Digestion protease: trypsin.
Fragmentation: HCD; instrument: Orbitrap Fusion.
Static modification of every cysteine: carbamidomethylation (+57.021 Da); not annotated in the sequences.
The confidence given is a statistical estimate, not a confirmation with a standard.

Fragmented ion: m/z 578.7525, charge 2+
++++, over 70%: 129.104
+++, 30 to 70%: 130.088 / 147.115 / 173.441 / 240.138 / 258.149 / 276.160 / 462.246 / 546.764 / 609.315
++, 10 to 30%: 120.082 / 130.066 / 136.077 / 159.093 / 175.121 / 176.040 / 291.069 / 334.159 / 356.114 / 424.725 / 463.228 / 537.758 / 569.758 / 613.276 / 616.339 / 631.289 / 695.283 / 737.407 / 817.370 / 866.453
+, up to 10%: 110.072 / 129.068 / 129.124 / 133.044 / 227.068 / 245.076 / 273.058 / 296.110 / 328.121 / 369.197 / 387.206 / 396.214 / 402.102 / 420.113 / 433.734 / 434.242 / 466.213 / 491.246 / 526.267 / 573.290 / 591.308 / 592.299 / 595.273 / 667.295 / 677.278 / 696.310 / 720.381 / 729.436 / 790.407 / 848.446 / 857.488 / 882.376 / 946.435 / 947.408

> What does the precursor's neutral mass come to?
It comes to 1155.490 Da, via (m/z − 1.00728) × 2.

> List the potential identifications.
  [Acetyl]-M[Oxidation]DDKFWEK	0.99

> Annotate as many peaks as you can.
120.082 = imm. F | 129.104 = y1-H2O | 130.088 = y1-NH3 | 147.115 = y1 | 159.093 = imm. W | 258.149 = y2-H2O | 276.160 = y2 | 356.114 = b3-CH4SO | 402.102 = b3-H2O | 420.113 = b3 | 462.246 = y3 | 546.764 = precursor-CH4SO^2 | 569.758 = precursor-H2O^2 | 591.308 = y4-H2O | 609.315 = y4 | 677.278 = b5-H2O | 695.283 = b5 | 720.381 = y5-NH3 | 737.407 = y5

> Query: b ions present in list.
b3 and b5.

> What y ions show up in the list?
y1, y2, y3, y4 and y5.

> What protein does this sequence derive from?
Tetratricopeptide repeat protein (PSR69_00845, A0AAX3MBL8), residues 1 to 8.